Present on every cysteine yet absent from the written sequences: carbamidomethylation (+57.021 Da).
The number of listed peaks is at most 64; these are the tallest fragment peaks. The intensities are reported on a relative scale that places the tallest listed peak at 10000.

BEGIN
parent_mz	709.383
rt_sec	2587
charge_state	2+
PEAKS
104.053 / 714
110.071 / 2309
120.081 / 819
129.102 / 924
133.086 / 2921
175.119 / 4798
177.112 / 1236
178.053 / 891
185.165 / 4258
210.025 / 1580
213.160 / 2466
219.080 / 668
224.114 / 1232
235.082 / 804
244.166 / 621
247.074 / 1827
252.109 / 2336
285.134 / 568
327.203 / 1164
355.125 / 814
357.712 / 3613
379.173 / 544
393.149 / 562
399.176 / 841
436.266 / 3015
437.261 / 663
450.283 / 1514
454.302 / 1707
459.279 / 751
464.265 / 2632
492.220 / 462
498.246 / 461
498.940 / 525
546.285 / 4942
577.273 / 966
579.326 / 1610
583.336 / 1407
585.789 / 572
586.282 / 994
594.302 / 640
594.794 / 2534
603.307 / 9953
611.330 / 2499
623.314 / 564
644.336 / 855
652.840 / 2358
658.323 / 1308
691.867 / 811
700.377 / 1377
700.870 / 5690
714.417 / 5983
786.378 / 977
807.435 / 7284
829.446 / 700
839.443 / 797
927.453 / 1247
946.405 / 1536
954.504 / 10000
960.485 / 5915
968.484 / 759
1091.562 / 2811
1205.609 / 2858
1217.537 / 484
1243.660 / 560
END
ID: LVNHFVEEFKR, probability 99%
Matched intensity: 65%
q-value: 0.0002
Protein: Heat shock 70 kDa protein 1A (HSPA1A, P0DMV8)
Residues: 237-247
Organism: Homo sapiens
Measured neutral mass: 1416.751 Da
Peak assignments: 110.07: H immonium, 120.08: F immonium, 175.12: y1, 185.17: a2, 213.16: b2, 224.11: internal-NH-CO, 252.11: internal-NH, 285.13: internal-HF, 327.20: b3, 399.18: internal-NHF, 436.27: a4, 450.28: y3, 464.27: b4, 498.25: internal-VNHF, 546.29: y8++, 579.33: y4, 583.34: a5, 594.30: b5-NH3, 594.79: y9-NH3++, 603.31: y9++, 611.33: b5, 652.84: y10++, 700.38: precursor-H2O++, 700.87: precursor-NH3++, 807.44: y6, 839.44: b7, 954.50: y7, 968.48: b8, 1091.56: y8, 1205.61: y9

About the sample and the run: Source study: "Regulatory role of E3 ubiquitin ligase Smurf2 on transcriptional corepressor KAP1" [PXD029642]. The sample was taken from Homo sapiens. Experimental condition: strain: HEK293T; material: cells; genotype: FLAG-KAP1 overexpression. The digestion used trypsin. MS2 spectra: HCD, acquired on Q Exactive.